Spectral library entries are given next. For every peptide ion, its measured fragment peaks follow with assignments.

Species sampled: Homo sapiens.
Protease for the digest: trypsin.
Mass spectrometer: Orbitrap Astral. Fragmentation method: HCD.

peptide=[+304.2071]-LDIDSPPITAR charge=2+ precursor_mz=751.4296
113.070 8
115.086 9
157.097 9
175.119 22 y1
230.174 9
246.154 10 y2
305.215 22 cleaved tag
323.708 7
330.180 6 y3-NH3
338.689 5
390.307 10 a1
415.732 7
418.297 8 b1
467.739 7
509.350 9
522.311 12
533.323 13 b2
551.774 6
594.368 8
607.316 5
607.827 12
637.365 11 y6-NH3
652.353 7
654.391 22 y6
660.673 8
696.446 5
697.386 8
700.311 6
708.377 24
723.429 24
731.863 7
741.423 100 y7
743.920 12
761.440 20 b4
786.436 9
812.278 7
822.967 17
839.421 7 y8-NH3
848.463 25 b5
866.440 7
925.475 6
966.828 13
969.527 22 y9
976.519 5
1016.616 5
1084.559 11 y10
1112.622 22
1244.957 7
1311.735 6
1323.684 10
1324.710 9
1325.397 12
1326.606 6
1326.700 6
1327.720 22 b10
1339.718 7
1340.718 11
1341.718 36
1343.731 19
1344.723 25
1346.740 33
1499.778 6
1720.854 5
1795.934 6
Assignment confidence: secure, 99%

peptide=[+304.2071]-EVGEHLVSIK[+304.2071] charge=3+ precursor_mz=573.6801
110.071 100 immonium H
136.075 5
173.129 3
175.118 4
187.074 3
211.107 4
230.170 11
233.179 4
250.151 6
251.149 3 int(HL)
305.214 6 cleaved tag
321.188 3
394.628 3
397.202 5
406.260 6 a1
410.565 5
414.727 28
420.240 3
423.198 4 int(VGEH)
428.726 93 b5^2
430.908 3
434.257 7 b1
451.319 35 y1
471.271 13
485.267 19 b6^2
504.296 3
531.257 3
533.326 15 b2
540.080 3
543.667 3
547.306 3
554.277 5
563.779 3
564.403 11 y2
567.675 3 precursor-H2O^3
568.674 5
569.311 9 b8-H2O^2
590.348 19 b3
604.396 3
625.663 5
644.377 3
649.391 4
651.435 42 y3
691.394 11 a4
692.459 4
701.381 4 b4-H2O
718.391 3
719.388 85 b4
723.055 8
750.504 36 y4
761.944 4
780.457 3
828.447 6
831.456 3
856.458 7
863.588 12 y5
890.272 7
935.506 3
965.511 5
972.802 5
988.590 3
990.481 3
991.594 3
1408.808 4
Assignment confidence: secure, 99%

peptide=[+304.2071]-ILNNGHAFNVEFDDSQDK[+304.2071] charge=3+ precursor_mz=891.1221
110.071 77 immonium H
112.086 13
115.086 20
232.176 16
286.120 19
305.218 30
328.112 15
387.198 16
418.296 30 b1
451.321 32 y1
454.770 38
455.282 19
463.278 100
477.278 81 b6^2
491.903 18
503.798 14 b7-H2O^2
504.293 14 b7-NH3^2
508.340 35
512.213 13
512.291 12
512.797 76 b7^2
566.348 18 y2
609.388 33
621.850 19
629.367 13
643.363 32 b9^2
645.439 13
660.986 13
678.889 20
692.890 26 b10^2
703.381 16
756.463 33
757.421 24 b11^2
780.439 23
781.440 27 y4
801.414 17
816.491 81 b5
846.434 20
855.440 14
868.930 12
874.948 14
876.962 17
953.544 21 b6
1012.494 12
1025.438 74
1036.485 13
1158.557 33 y7
1212.612 13
1301.685 26
1348.575 23
1476.710 18
1499.734 14
1549.701 22
1551.762 18
1579.754 18
1591.741 16
1608.761 14
1618.312 13
1619.762 26
1620.761 50
1623.765 21
1623.847 13
1624.774 34
1625.780 42
Assignment confidence: secure, 99%